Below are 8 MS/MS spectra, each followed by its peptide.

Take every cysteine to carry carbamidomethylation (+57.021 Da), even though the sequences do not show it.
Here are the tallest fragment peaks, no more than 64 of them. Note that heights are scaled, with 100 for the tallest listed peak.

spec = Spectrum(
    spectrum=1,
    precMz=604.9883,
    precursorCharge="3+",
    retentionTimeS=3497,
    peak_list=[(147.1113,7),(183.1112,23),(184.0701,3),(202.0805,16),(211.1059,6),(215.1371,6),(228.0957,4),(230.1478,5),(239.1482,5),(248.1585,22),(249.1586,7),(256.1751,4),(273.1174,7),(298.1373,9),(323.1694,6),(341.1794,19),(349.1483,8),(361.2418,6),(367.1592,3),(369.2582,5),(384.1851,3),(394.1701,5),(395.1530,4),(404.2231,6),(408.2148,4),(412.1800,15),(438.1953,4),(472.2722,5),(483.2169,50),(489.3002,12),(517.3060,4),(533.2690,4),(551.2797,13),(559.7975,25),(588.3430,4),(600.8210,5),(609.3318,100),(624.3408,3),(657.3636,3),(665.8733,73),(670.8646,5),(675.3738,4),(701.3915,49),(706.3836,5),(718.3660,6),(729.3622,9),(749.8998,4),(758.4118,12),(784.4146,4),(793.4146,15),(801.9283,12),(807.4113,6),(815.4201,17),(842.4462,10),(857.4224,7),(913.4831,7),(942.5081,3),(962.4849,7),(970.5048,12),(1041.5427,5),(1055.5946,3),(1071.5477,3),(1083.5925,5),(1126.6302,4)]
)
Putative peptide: (pyro)-QVSNAIVRFPNDQLTK
Estimated confidence: 0.99
Next best: none in contention
Peak labels: 147.1113 is y1, 183.1112 is a2, 184.0701 is internal-SN-H2O, 202.0805 is internal-SN, 211.1059 is b2, 215.1371 is internal-LT, 230.1478 is y2-H2O, 248.1585 is y2, 256.1751 is internal-VR, 273.1174 is internal-SNA, 298.1373 is b3, 361.2418 is y3, 369.2582 is internal-IVR, 384.1851 is a4, 394.1701 is b4-H2O, 395.1530 is b4-NH3, 408.2148 is y7(2+), 412.1800 is b4, 472.2722 is y4-NH3, 483.2169 is b5, 489.3002 is y4, 551.2797 is y9-NH3(2+), 559.7975 is y9(2+), 600.8210 is y10-NH3(2+), 609.3318 is y10(2+), 657.3636 is y11-NH3(2+), 665.8733 is y11(2+), 701.3915 is y12(2+), 718.3660 is y6, 749.8998 is y13-NH3(2+), 758.4118 is y13(2+), 793.4146 is y14-NH3(2+), 801.9283 is y14(2+), 815.4201 is y7, 962.4849 is y8

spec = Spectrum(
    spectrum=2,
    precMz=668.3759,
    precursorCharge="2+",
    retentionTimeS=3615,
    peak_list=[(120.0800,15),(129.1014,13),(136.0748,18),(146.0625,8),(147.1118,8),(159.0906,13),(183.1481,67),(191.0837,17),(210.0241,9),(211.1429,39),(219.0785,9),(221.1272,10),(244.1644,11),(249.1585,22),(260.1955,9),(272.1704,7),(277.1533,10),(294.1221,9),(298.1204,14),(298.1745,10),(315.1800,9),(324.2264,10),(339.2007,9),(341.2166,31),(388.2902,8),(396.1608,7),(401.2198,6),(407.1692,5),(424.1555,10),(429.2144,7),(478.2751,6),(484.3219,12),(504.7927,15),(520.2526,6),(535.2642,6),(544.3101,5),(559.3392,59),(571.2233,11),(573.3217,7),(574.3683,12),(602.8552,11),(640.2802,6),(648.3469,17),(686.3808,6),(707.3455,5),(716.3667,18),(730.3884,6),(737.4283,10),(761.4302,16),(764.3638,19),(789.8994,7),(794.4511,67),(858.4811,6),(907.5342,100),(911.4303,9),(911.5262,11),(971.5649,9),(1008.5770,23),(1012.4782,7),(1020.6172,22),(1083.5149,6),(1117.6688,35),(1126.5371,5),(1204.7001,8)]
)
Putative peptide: MSPILGYWKIK
Estimated confidence: 0.99
Next best: none in contention
Peak labels: 129.1014 is y1-H2O, 136.0748 is immonium Y, 147.1118 is y1, 159.0906 is immonium W, 183.1481 is internal-PI-CO, 191.0837 is a2, 211.1429 is internal-PI, 219.0785 is b2, 260.1955 is y2, 298.1204 is b3-H2O, 298.1745 is internal-SPI, 315.1800 is internal-WK, 324.2264 is internal-PIL, 388.2902 is y3, 401.2198 is a4, 407.1692 is internal-GYW, 429.2144 is b4, 520.2526 is internal-LGYW, 535.2642 is internal-GYWK, 544.3101 is internal-PILGY, 559.3392 is y9(2+), 574.3683 is y4, 602.8552 is y10(2+), 730.3884 is internal-PILGYW, 737.4283 is y5, 794.4511 is y6, 907.5342 is y7, 1020.6172 is y8, 1117.6688 is y9, 1204.7001 is y10

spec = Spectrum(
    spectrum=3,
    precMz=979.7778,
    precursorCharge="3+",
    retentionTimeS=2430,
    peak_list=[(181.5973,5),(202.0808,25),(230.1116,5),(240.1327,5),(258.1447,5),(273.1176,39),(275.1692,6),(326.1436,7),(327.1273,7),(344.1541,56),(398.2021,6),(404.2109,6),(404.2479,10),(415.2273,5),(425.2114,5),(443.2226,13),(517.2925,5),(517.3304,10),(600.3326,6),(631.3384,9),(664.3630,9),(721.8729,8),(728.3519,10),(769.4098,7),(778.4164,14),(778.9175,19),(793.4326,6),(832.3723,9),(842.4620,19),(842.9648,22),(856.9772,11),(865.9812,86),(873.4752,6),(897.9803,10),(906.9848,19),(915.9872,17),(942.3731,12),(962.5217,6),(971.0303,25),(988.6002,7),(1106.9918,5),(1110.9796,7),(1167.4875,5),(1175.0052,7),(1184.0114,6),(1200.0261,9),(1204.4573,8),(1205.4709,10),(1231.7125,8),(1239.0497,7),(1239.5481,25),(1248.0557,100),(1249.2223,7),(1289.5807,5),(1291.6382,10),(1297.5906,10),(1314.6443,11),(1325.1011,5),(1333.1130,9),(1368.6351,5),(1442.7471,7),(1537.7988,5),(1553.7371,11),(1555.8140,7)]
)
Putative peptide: NSAAVPGEEEREDFDTSTENKNIEQK
Estimated confidence: 0.90
Next best: none in contention
Peak labels: 202.0808 is b2, 230.1116 is internal-SAA, 258.1447 is y2-NH3, 273.1176 is b3, 275.1692 is y2, 326.1436 is b4-H2O, 327.1273 is b4-NH3, 344.1541 is b4, 404.2109 is y3, 415.2273 is a5, 425.2114 is b5-H2O, 443.2226 is b5, 517.2925 is y4, 631.3384 is y5, 873.4752 is y7, 1239.0497 is y21-H2O(2+), 1239.5481 is y21-NH3(2+), 1248.0557 is y21(2+), 1291.6382 is y11, 1297.5906 is y22(2+), 1333.1130 is y23(2+), 1368.6351 is y24(2+), 1553.7371 is y13

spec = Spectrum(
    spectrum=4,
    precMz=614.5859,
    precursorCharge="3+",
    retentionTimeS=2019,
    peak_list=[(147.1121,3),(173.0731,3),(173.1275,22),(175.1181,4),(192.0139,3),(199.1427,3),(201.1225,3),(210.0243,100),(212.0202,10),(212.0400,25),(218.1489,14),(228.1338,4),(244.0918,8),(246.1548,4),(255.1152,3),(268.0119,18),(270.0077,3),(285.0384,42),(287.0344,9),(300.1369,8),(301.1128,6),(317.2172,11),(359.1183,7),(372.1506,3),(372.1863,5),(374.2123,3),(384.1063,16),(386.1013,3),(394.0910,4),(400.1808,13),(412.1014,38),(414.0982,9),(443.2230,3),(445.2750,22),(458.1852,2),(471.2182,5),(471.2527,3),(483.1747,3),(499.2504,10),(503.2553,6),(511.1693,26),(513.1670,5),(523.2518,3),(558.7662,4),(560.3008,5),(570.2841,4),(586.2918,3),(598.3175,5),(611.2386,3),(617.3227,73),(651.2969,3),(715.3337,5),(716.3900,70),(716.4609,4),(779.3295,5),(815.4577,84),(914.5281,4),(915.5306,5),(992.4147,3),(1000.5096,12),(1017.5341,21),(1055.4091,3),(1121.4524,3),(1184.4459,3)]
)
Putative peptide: TVNEDVEEM(ox)EM(ox)EQAR
Estimated confidence: 0.90
Next best: none in contention
Peak labels: 173.1275 is a2, 175.1181 is y1, 201.1225 is b2, 246.1548 is y2, 374.2123 is y3, 503.2553 is y4, 586.2918 is y5-CH4SO, 715.3337 is y6-CH4SO, 779.3295 is y6, 1055.4091 is y8, 1184.4459 is y9

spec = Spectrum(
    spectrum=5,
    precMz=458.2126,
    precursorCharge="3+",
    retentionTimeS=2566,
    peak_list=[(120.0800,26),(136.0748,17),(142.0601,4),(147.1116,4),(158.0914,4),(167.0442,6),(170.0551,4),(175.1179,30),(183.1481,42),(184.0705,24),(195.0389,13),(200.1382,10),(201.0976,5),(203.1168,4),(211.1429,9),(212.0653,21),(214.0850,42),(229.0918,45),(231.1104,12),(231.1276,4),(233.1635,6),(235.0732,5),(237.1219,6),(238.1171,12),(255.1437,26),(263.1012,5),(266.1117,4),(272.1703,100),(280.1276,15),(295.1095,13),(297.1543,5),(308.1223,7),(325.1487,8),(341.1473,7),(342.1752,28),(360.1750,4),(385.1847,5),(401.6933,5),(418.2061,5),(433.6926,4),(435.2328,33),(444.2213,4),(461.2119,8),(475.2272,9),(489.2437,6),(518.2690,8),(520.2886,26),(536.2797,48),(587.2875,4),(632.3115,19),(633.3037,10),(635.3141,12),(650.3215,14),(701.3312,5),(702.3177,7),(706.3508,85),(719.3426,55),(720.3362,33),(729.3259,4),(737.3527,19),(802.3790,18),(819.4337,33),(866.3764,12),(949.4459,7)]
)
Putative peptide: NNIFM(ox)SNTYPR
Estimated confidence: 0.99
Next best: none in contention
Peak labels: 120.0800 is immonium F, 136.0748 is immonium Y, 158.0914 is y1-NH3, 175.1179 is y1, 201.0976 is a2, 212.0653 is b2-NH3, 229.0918 is b2, 235.0732 is internal-M(ox)S, 255.1437 is y2-NH3, 272.1703 is y2, 295.1095 is internal-FM(ox), 325.1487 is b3-NH3, 342.1752 is b3, 360.1750 is y6-H2O(2+), 418.2061 is y3-NH3, 433.6926 is y7-H2O(2+), 435.2328 is y3, 489.2437 is b4, 518.2690 is y4-H2O, 536.2797 is y4, 632.3115 is y5-H2O, 650.3215 is y5, 719.3426 is y6-H2O, 737.3527 is y6, 866.3764 is y7-H2O

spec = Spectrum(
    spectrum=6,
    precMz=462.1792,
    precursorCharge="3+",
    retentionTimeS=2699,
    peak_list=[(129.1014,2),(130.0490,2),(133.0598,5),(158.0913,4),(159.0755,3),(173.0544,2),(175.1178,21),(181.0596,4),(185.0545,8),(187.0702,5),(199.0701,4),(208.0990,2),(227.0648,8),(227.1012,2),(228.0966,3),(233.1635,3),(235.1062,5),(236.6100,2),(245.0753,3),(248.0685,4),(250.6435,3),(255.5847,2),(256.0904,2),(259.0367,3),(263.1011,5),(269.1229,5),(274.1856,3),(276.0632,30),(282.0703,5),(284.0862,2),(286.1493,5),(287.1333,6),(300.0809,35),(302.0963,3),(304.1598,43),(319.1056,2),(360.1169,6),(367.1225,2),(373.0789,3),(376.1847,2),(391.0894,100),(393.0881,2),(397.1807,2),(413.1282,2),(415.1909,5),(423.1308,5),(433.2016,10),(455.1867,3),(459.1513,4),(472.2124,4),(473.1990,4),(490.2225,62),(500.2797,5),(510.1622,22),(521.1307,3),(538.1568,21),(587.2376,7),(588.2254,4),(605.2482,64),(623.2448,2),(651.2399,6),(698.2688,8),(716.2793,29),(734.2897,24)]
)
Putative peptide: DCDFLEDGEER
Estimated confidence: 0.99
Next best: none in contention
Peak labels: 158.0913 is y1-NH3, 159.0755 is internal-GE-CO, 173.0544 is internal-DG, 175.1178 is y1, 187.0702 is internal-GE, 208.0990 is y3-H2O(2+), 227.0648 is internal-ED-H2O, 235.1062 is internal-DF-CO, 236.6100 is y4-H2O(2+), 245.0753 is internal-ED, 248.0685 is a2, 263.1011 is internal-DF, 276.0632 is b2, 284.0862 is internal-EDG-H2O, 286.1493 is y2-H2O, 287.1333 is y2-NH3, 302.0963 is internal-EDG, 304.1598 is y2, 373.0789 is b3-H2O, 376.1847 is internal-DFL, 391.0894 is b3, 415.1909 is y3-H2O, 423.1308 is internal-CDF, 433.2016 is y3, 472.2124 is y4-H2O, 473.1990 is y4-NH3, 490.2225 is y4, 510.1622 is a4, 538.1568 is b4, 587.2376 is y5-H2O, 588.2254 is y5-NH3, 605.2482 is y5, 623.2448 is a5, 651.2399 is b5, 716.2793 is y6-H2O, 734.2897 is y6

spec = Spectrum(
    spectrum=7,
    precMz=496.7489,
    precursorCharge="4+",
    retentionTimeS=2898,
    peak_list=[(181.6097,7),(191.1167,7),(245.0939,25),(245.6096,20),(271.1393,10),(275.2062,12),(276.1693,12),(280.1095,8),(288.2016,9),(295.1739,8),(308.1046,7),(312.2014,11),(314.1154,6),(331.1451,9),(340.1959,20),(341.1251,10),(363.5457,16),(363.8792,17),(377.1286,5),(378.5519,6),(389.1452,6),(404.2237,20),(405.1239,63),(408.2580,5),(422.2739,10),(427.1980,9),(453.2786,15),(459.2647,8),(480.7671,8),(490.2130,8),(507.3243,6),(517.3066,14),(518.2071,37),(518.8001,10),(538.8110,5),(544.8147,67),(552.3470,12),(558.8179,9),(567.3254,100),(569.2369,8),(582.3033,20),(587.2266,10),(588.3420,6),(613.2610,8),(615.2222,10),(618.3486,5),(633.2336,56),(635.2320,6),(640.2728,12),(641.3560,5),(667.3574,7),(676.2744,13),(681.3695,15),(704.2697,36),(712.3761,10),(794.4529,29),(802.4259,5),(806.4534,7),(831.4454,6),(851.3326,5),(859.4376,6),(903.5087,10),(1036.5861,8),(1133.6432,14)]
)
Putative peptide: IDCFSEVPTSVFGEKLR
Estimated confidence: 0.90
Next best: none in contention
Peak labels: 288.2016 is y2, 378.5519 is y10(3+), 389.1452 is b3, 459.2647 is y8-H2O(2+), 518.2071 is b4-H2O, 518.8001 is y9(2+), 558.8179 is y10-NH3(2+), 567.3254 is y10(2+), 681.3695 is y12(2+), 1036.5861 is y9, 1133.6432 is y10

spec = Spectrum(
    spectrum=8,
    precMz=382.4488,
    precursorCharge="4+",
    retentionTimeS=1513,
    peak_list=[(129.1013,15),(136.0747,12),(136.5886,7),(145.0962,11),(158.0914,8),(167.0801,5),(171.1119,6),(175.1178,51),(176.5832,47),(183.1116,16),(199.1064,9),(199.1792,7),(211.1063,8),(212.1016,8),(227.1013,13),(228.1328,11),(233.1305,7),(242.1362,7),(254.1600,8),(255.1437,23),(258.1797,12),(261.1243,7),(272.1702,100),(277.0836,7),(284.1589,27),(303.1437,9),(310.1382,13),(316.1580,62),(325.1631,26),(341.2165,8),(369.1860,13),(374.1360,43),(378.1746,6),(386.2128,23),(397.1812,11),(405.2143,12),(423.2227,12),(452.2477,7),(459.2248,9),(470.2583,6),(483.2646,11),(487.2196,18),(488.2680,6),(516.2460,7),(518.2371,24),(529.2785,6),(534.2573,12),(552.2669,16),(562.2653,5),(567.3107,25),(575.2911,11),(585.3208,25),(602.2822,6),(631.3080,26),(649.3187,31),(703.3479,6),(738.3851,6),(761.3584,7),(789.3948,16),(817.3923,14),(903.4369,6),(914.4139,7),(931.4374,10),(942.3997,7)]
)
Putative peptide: LNNQYRPTGPNPR
Estimated confidence: 0.99
Next best: none in contention
Peak labels: 136.0747 is immonium Y, 136.5886 is y2(2+), 158.0914 is y1-NH3, 175.1178 is y1, 211.1063 is b2-NH3, 228.1328 is b2, 242.1362 is y4(2+), 254.1600 is y2-H2O, 255.1437 is y2-NH3, 272.1702 is y2, 369.1860 is y3-NH3, 386.2128 is y3, 483.2646 is y4, 529.2785 is y9(2+), 738.3851 is y7, 789.3948 is b6

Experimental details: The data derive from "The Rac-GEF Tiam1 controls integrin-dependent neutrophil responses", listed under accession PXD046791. Organism of origin: Mus musculus. The study asks how the Rac-GEF Tiam1 controls neutrophil adhesion, migration and effector responses. Proteins binding nucleotide-free GST-Rac1-G15A were pulled down from fMLP-stimulated wild type and Tiam1 knockout mouse neutrophils and identified by mass spectrometry. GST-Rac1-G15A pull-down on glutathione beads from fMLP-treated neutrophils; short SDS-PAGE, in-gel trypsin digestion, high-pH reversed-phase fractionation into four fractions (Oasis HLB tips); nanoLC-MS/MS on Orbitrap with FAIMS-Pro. Recorded for this sample: material: neutrophils; treatment: fMLP; bait GST-Rac1-G15A; extract: GST-Rac1-G15A pull-down, high-pH reversed-phase fractions. Proteins were proteolysed with trypsin. Fragmentation was carried out by HCD, with Orbitrap Fusion Lumos as the instrument.